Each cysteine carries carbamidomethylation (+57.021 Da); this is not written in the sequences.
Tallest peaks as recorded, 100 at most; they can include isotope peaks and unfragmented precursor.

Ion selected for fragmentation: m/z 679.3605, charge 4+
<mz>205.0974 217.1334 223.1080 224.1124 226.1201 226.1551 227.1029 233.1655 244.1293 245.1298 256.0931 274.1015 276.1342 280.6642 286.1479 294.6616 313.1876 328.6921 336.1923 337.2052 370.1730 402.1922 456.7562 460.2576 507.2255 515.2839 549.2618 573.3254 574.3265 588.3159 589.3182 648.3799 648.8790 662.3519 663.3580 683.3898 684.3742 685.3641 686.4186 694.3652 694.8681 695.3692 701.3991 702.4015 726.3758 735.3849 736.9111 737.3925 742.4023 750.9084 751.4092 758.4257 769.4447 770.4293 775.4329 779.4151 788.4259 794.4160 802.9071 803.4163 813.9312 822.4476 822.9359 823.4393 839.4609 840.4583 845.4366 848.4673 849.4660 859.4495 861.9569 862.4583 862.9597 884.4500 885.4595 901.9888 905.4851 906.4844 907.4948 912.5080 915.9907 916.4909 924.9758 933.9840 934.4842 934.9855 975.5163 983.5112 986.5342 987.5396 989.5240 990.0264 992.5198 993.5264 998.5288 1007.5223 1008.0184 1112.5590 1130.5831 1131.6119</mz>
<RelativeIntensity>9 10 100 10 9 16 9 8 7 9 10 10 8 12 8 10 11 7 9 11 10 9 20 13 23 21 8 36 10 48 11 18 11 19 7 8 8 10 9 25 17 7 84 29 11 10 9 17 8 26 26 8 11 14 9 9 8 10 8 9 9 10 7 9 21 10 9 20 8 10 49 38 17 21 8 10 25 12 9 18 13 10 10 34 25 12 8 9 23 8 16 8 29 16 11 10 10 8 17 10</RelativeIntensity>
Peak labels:
  223.11 y2
  336.19 y3
  884.45 y8
  861.96 y16²⁺
  933.98 y18²⁺
  1007.52 y19²⁺
  313.19 b3
  460.26 b4
  588.32 b5
  294.66 b5²⁺
  701.40 b6
  848.47 b7
  905.49 b8
  992.52 b9
  802.91 b15²⁺
  859.45 b16²⁺
  915.99 b17²⁺
  989.52 b18²⁺
  205.10 y2-H2O
  924.98 y18-H2O²⁺
  286.15 b5-NH3²⁺
  683.39 b6-H2O
  684.37 b6-NH3
  226.16 internal-PK
  244.13 internal-KD
  256.09 internal-DSA-H2O
  274.10 internal-DSA
  276.13 internal-FQ
  370.17 internal-PSGQ
  224.11 y2 M+1
  589.32 b5 M+1
  702.40 b6 M+1
  849.47 b7 M+1
  862.46 y16²⁺ M+1
  862.96 y16²⁺ M+2
  885.46 y8 M+1
  906.48 b8 M+1
  907.49 b8 M+2
  916.49 b17²⁺ M+1
  934.48 y18²⁺ M+1
  934.99 y18²⁺ M+2
  990.03 b18²⁺ M+1
  993.53 b9 M+1
  1008.02 y19²⁺ M+1
Putative peptide: SPKFQLFGSPSGQKDLLFKDSAIGF
Assignment confidence: 99%
Mods: none
Chemical formula: C127H192N30O36
Error: +0.5 ppm
Share of listed intensity explained: 54%
Observed mass: 2713.413 Da
Order not shown by the fragments: S1-K3, P10-D15, K19-A22, G24-F25

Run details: Species sampled: Homo sapiens. Peptide fragmentation: HCD.